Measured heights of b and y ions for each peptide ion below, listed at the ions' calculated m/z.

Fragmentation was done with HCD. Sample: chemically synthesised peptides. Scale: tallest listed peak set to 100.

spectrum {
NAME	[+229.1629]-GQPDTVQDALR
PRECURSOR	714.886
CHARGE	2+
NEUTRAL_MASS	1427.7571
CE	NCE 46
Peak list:
(175.119 : 100) = y1
(287.192 : 64) = b1
(288.203 : 11) = y2
(359.240 : 85) = y3
(415.250 : 68) = b2
(474.267 : 8) = y4
(512.303 : 2) = b3
(602.326 : 5) = y5
(627.330 : 58) = b4
(701.394 : 8) = y6
(728.378 : 36) = b5
(802.442 : 29) = y7
(827.446 : 9) = b6
(917.469 : 4) = y8
(955.505 : 2) = b7
(1014.521 : 12) = y9
(1070.532 : 10) = b8
}

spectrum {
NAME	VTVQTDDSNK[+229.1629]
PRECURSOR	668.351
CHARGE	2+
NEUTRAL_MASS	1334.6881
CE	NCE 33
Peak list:
(201.123 : 38) = b2
(376.276 : 25) = y1
(428.250 : 7) = b4
(454.730 : 5) = y6++
(490.319 : 26) = y2
(518.759 : 17) = y7++
(568.293 : 9) = y8++
(577.351 : 45) = y3
(692.378 : 32) = y4
(807.405 : 54) = y5
(908.452 : 100) = y6
(1036.511 : 23) = y7
(1135.579 : 10) = y8
}

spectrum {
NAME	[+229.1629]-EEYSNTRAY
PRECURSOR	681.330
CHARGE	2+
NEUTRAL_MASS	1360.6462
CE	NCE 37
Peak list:
(182.081 : 37) = y1
(253.118 : 26) = y2
(359.213 : 54) = b1
(409.219 : 12) = y3
(488.255 : 91) = b2
(510.267 : 15) = y4
(555.275 : 74) = b7++
(590.793 : 9) = b8++
(624.310 : 14) = y5
(651.319 : 77) = b3
(711.342 : 37) = y6
(738.351 : 90) = b4
(852.394 : 100) = b5
(874.405 : 79) = y7
(953.441 : 51) = b6
(1003.448 : 83) = y8
}

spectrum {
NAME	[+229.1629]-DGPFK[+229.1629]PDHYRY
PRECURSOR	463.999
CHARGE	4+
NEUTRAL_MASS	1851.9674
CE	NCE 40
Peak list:
(182.081 : 4) = y1
(319.656 : 7) = y4++
(338.182 : 10) = y2
(345.197 : 16) = b1
(377.169 : 2) = y5++
(402.219 : 100) = b2
(403.219 : 16) = y7+++
(425.696 : 3) = y6++
(499.271 : 4) = b3
(501.246 : 13) = y3
(502.302 : 22) = b5++
(604.325 : 4) = y7++
(608.342 : 5) = b7++
(638.305 : 24) = y4
(646.340 : 3) = b4
(677.859 : 1) = y8++
(753.331 : 7) = y5
(850.384 : 10) = y6
}

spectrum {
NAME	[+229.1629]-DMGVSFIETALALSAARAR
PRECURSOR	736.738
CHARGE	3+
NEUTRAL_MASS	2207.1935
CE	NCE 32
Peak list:
(175.119 : 33) = y1
(345.197 : 33) = b1
(550.830 : 67) = y11++
(631.363 : 33) = y6
(632.328 : 100) = b4
(719.360 : 33) = b5
(744.448 : 33) = y7
(815.485 : 33) = y8
(866.428 : 67) = b6
(932.509 : 67) = y18++
}